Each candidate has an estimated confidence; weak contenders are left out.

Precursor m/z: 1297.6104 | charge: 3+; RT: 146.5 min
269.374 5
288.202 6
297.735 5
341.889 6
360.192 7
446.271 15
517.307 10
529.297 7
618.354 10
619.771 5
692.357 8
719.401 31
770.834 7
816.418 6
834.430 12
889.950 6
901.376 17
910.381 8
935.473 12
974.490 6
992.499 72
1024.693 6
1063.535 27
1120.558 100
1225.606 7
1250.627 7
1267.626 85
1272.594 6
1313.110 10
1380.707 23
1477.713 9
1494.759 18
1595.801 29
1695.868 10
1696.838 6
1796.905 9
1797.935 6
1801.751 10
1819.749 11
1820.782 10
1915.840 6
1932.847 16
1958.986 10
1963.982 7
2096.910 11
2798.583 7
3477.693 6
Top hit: EEESSVTDSHFNETNLIYTVTNLFGAGTDTTAGTLR, probable, 90%
Molecular formula: C166H256N44O64; Error: -0.9 ppm; Explained intensity: 77%; Bond coverage: 16 of 35; Protein: Cytochrome P450 2K1-like (LOC115574775, A0A671YLX0); Observed mass: 3889.809 Da; Order not shown by the fragments: E1-L16, Y18-V20, G33-T34, L35-R36
Peak labels: 288.20 [y2] | 446.27 [y4] | 517.31 [y5] | 618.35 [y6] | 719.40 [y7] | 816.42 [y8-H2O] | 834.43 [y8] | 889.95 [y18-NH3++] | 901.38 [b16-H2O++] | 910.38 [b16++] | 935.47 [y9] | 974.49 [y10-H2O] | 992.50 [y10] | 1063.54 [y11] | 1120.56 [y12] | 1267.63 [y13] | 1380.71 [y14] | 1477.71 [y15-NH3] | 1494.76 [y15] | 1595.80 [y16] | 1801.75 [b16-H2O] | 1819.75 [b16] | 1932.85 [b17] | 1958.99 [y19]

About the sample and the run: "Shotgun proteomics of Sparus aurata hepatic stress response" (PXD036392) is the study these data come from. Organism(s): Sparus aurata. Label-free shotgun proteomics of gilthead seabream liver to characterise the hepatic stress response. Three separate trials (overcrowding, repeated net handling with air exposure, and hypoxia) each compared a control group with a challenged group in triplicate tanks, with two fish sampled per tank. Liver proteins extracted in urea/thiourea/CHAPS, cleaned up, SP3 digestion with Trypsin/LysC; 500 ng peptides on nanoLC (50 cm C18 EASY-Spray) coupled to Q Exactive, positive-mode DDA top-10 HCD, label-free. The sample: material: liver; trial: overcrowding; time: 54 days. Digestion enzyme: trypsin. The instrument used was Q Exactive.